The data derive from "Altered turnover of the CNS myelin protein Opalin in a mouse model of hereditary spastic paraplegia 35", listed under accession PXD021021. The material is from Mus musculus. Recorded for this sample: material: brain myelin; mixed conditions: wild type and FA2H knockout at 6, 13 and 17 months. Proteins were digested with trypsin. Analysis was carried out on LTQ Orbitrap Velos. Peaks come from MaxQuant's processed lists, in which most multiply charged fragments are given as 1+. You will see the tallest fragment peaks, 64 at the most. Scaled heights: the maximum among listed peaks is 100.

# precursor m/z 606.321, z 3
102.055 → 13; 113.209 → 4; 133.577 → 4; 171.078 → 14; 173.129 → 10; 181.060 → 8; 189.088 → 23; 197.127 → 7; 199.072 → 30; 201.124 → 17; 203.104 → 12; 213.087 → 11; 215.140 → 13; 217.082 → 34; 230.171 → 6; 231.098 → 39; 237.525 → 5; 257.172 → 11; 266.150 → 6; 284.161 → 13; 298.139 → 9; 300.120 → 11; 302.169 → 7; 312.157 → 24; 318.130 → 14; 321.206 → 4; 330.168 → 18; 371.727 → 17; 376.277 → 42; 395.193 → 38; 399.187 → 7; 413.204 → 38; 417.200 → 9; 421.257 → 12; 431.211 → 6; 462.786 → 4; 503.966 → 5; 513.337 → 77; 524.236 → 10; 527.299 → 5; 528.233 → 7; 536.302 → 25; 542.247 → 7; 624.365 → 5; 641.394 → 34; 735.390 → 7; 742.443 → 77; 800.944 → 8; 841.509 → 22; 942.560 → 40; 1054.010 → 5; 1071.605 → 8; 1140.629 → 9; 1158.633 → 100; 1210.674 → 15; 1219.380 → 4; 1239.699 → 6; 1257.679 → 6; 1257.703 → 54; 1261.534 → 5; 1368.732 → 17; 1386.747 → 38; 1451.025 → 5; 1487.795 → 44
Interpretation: ESLTEVSETVTQHK[TMT6plex] (0.99)
Modified residues: a TMT 6/10/11-plex tag on K14 | Protein's organism: Mus musculus | Neutral mass: 1815.941 Da | Residues the ladder does not order: E1-S2
Identified fragments: 376.277 = y1, 513.337 = y2, 257.172 = y2++, 641.394 = y3, 742.443 = y4, 371.727 = y4++, 841.509 = y5, 421.257 = y5++, 942.560 = y6, 1071.605 = y7, 536.302 = y7++, 1158.633 = y8, 1257.703 = y9, 1386.747 = y10, 1487.795 = y11, 800.944 = y12++, 217.082 = b2, 330.168 = b3, 431.211 = b4, 624.365 = y3-NH3, 527.299 = y7-H2O++, 1140.629 = y8-H2O, 1239.699 = y9-H2O, 1368.732 = y10-H2O, 735.390 = y11-H2O++, 199.072 = b2-H2O, 312.157 = b3-H2O, 413.204 = b4-H2O, 542.247 = b5-H2O, 102.055 = a1, 189.088 = a2, 302.169 = a3, 173.129 = internal SL-CO, 197.127 = internal LT-H2O, 201.124 = internal SL, 203.104 = internal TE-CO, 213.087 = internal TE-H2O, 215.140 = internal LT, 231.098 = internal TE, 300.120 = internal SET-H2O, 318.130 = internal SET, 417.200 = internal TEVS, 230.171 = cleaved tag